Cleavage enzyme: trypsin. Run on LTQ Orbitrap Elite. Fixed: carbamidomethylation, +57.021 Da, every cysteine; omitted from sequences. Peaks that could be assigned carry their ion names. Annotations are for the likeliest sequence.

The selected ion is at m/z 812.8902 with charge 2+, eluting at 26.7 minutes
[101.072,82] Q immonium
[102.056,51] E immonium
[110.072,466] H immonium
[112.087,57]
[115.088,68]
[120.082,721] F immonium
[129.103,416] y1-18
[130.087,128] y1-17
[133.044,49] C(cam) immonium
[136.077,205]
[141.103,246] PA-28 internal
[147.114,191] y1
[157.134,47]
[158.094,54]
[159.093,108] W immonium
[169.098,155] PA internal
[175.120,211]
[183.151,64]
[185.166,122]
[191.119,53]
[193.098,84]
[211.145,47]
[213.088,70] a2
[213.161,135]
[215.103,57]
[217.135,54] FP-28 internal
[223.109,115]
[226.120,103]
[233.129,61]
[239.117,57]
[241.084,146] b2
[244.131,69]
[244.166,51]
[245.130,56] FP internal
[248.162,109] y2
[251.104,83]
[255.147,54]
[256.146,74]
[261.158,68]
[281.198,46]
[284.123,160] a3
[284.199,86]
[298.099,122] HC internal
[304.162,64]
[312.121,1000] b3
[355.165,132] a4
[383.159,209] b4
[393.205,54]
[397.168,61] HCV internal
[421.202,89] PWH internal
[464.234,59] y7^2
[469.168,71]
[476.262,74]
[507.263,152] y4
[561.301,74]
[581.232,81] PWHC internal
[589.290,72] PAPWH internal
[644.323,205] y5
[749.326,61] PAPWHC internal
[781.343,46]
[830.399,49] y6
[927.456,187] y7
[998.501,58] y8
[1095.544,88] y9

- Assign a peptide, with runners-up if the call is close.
  1) (pyro)-QEAAFPAPWHCVTK [0.99]